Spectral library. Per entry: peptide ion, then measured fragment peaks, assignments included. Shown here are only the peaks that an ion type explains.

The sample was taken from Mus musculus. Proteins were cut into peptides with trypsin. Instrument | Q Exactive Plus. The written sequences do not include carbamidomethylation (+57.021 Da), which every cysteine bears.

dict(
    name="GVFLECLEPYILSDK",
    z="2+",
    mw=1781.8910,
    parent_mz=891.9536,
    ms2=[(129.102, 41, "a2"), (136.076, 30, "Y immonium"), (147.112, 10, "y1"), (243.133, 12, "internal LE"), (261.123, 11, "internal PY"), (274.119, 9, "internal CL"), (304.164, 87, "b3"), (349.171, 34, "y3"), (374.206, 29, "internal PYI"), (390.198, 11, "internal FLE"), (462.253, 34, "y4"), (487.293, 12, "internal PYIL"), (575.338, 18, "y5"), (835.454, 100, "y7"), (964.493, 33, "y8"), (1077.588, 15, "y9"), (1237.614, 51, "y10"), (1366.645, 40, "y11")]
)
Conf.: 99%

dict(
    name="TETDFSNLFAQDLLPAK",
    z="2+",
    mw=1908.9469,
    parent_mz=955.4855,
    ms2=[(141.102, 4, "internal PA-CO"), (147.113, 16, "y1"), (169.097, 6, "internal PA"), (200.140, 3, "y2-H2O"), (203.103, 21, "a2"), (213.087, 3, "b2-H2O"), (217.082, 6, "internal TD"), (218.150, 9, "y2"), (228.135, 1, "internal NL"), (229.119, 1, "internal DL"), (231.097, 31, "b2"), (235.108, 3, "internal FS"), (263.103, 1, "internal DF"), (297.193, 5, "y3-H2O"), (314.135, 3, "b3-H2O"), (315.203, 100, "y3"), (332.146, 4, "b3"), (342.203, 3, "internal DLL"), (347.172, 1, "internal FAQ"), (349.151, 1, "internal FSN"), (357.175, 1, "internal QDL"), (364.151, 4, "internal TDF"), (428.287, 18, "y4"), (429.164, 6, "b4-H2O"), (447.172, 11, "b4"), (451.185, 1, "internal TDFS"), (462.236, 4, "internal FSNL"), (541.371, 6, "y5"), (566.244, 3, "a5"), (576.229, 3, "b5-H2O"), (594.245, 3, "b5"), (656.395, 7, "y6"), (777.310, 6, "b7-H2O"), (778.297, 4, "b7-NH3"), (784.457, 8, "y7"), (855.493, 21, "y8"), (890.398, 9, "b8-H2O"), (908.390, 5, "b8"), (1002.560, 30, "y9"), (1115.647, 9, "y10"), (1229.697, 10, "y11"), (1316.721, 12, "y12"), (1317.721, 12, "y12 iso1"), (1463.798, 5, "y13"), (1578.806, 4, "y14"), (1579.812, 4, "y14 iso1"), (1679.858, 3, "y15")]
)
Conf.: 99%